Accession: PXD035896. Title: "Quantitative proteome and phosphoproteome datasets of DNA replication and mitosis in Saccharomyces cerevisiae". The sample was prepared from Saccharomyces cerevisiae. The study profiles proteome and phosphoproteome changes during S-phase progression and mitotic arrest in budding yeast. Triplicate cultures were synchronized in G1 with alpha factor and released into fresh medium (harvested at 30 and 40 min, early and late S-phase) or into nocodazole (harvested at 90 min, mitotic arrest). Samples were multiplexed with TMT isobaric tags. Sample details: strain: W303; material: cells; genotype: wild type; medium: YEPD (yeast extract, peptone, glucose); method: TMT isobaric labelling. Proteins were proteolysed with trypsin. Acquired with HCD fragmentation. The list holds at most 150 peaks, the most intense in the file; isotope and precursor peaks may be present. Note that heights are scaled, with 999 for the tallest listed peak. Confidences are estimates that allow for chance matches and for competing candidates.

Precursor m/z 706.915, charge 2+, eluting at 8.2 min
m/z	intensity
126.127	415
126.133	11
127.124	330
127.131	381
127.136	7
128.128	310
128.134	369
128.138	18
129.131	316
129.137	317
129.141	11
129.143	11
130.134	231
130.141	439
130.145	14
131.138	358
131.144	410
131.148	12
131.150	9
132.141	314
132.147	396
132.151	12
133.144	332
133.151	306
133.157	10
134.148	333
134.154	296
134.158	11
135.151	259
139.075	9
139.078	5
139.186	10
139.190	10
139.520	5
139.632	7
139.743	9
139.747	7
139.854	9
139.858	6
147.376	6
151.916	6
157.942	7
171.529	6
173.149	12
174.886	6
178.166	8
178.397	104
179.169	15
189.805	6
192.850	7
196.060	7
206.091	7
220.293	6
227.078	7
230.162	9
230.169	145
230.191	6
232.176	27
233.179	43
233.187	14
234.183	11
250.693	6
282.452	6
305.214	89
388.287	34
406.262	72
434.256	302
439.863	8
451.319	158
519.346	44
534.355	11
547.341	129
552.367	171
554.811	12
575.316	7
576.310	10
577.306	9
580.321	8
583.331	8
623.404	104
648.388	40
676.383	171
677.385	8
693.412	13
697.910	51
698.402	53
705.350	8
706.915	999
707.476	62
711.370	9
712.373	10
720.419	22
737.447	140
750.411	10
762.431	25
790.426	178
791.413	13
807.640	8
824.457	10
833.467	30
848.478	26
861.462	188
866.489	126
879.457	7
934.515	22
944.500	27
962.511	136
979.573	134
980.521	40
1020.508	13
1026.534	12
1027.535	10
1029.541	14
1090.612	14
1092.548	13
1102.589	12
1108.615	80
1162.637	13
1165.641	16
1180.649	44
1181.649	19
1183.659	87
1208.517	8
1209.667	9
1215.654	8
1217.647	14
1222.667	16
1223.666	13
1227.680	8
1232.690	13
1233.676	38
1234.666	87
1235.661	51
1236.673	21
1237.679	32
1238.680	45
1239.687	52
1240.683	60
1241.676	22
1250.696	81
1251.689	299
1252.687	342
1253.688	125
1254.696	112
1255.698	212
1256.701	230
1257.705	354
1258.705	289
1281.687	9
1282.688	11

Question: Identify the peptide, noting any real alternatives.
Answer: {"(tmtpro)-EIENATK(tmtpro)": 0.99}

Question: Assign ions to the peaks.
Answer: 126.127 -> tag reporter | 126.133 -> tag reporter | 127.124 -> tag reporter | 127.131 -> tag reporter | 127.136 -> tag reporter | 128.128 -> tag reporter | 128.134 -> tag reporter | 128.138 -> tag reporter | 129.131 -> tag reporter | 129.137 -> tag reporter | 129.141 -> tag reporter | 129.143 -> tag reporter | 130.134 -> tag reporter | 130.141 -> tag reporter | 130.145 -> tag reporter | 131.138 -> tag reporter | 131.144 -> tag reporter | 131.148 -> tag reporter | 131.150 -> tag reporter | 132.141 -> tag reporter | 132.147 -> tag reporter | 132.151 -> tag reporter | 133.144 -> tag reporter | 133.151 -> tag reporter | 133.157 -> tag reporter | 134.148 -> tag reporter | 134.154 -> tag reporter | 134.158 -> tag reporter | 135.151 -> tag reporter | 305.214 -> cleaved tag | 406.262 -> a1 | 434.256 -> b1 | 451.319 -> y1 | 519.346 -> a2 | 534.355 -> y2-H2O | 547.341 -> b2 | 552.367 -> y2 | 623.404 -> y3 | 648.388 -> a3 | 676.383 -> b3 | 677.385 -> b3 isotope | 697.910 -> p-H2O++ | 698.402 -> p-NH3++ | 706.915 -> p++ | 720.419 -> y4-NH3 | 737.447 -> y4 | 762.431 -> a4 | 790.426 -> b4 | 833.467 -> a5 | 848.478 -> y5-H2O | 861.462 -> b5 | 866.489 -> y5 | 934.515 -> a6 | 944.500 -> b6-H2O | 962.511 -> b6 | 979.573 -> y6

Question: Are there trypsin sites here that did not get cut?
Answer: The peptide contains none.

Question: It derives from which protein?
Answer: Small ribosomal subunit protein eS1B (RPS1B, P23248), residues 196 to 202; number of other genes with the same peptide: 1.

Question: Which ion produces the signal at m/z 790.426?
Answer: m/z: 790.426 | Ion: b4 | Description: the first 4 residues (EIEN), charge 1+